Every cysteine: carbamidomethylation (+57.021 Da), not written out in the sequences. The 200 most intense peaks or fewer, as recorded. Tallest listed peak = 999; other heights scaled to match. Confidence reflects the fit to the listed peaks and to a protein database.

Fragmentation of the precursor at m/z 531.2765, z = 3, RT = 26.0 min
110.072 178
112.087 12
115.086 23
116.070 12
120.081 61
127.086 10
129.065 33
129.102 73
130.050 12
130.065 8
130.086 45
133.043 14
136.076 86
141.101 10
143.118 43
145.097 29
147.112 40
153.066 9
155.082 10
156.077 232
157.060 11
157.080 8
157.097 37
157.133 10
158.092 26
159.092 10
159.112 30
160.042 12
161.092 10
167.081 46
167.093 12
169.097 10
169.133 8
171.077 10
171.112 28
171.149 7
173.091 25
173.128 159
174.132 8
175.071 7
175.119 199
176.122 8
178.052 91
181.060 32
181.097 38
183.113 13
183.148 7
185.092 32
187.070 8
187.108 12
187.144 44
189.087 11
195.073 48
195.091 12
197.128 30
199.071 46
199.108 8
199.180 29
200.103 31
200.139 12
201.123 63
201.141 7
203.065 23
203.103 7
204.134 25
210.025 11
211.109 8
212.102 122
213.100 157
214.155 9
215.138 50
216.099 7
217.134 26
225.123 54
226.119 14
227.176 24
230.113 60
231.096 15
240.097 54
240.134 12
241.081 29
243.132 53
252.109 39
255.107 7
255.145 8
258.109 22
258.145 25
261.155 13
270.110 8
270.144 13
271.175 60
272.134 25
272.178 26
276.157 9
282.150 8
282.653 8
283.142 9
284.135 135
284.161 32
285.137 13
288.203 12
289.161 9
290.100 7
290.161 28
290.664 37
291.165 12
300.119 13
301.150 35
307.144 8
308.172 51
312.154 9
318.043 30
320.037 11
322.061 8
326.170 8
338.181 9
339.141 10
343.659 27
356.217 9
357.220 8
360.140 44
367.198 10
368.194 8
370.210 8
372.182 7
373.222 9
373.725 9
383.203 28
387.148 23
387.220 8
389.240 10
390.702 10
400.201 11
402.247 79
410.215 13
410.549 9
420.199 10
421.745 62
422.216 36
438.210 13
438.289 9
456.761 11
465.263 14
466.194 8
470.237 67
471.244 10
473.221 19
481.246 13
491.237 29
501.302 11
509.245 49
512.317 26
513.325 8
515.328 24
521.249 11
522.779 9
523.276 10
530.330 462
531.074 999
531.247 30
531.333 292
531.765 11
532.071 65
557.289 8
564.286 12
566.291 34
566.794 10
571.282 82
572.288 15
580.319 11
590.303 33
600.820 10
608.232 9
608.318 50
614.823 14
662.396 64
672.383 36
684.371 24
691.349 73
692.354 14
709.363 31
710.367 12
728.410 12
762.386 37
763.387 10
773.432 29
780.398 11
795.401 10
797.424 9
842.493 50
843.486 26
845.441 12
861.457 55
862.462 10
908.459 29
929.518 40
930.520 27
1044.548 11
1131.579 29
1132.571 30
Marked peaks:
156.077  y(1) +H
213.100  y(2) +G
284.135  y(3) +A
383.203  y(4) +V
470.237  y(5) +S
571.282  y(6) +T
684.371  y(7) +L
171.112  b(2) +AV
308.172  b(3) +H
422.216  b(4) +N
509.245  b(5) +S
608.318  b(6) +V
709.363  b(7) +T
780.398  b(8) +A
390.702  b(8)++
908.459  b(9) +Q
795.401  y(8)-NH3
290.161  b(3)-H2O
491.237  b(5)-H2O
590.303  b(6)-H2O
691.349  b(7)-H2O
762.386  b(8)-H2O
143.118  a(2)
580.319  a(6)
240.134  internal SVA-H2O
258.145  internal SVA
283.142  internal NSV-H2O
301.150  internal NSV
339.141  internal HNS
438.210  internal VHNS
110.072  imm H
157.080  y(1) isotope
285.137  y(3) isotope
291.165  b(3)-H2O isotope
471.244  y(5) isotope
572.288  y(6) isotope
692.354  b(7)-H2O isotope
710.367  b(7) isotope
763.387  b(8)-H2O isotope
Leading candidate: AVHNSVTAQLTSVAGH
ID confidence: confident, 99%
Mods: none | Chemical formula: C67H110N22O23 | Precursor error: -2.4 ppm | Bonds covered: 14 of 15 | Protein match: Zinc finger CCHC domain-containing protein 3 (Zcchc3, Q8BPK2) | Species: Mus musculus

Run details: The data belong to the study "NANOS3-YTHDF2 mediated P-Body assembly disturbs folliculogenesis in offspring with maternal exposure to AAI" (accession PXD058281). Biological source: Mus musculus. Sample details: extract: DDX6 immunoprecipitation. Digest: trypsin. Acquisition details: instrument Q Exactive HF, fragmentation HCD.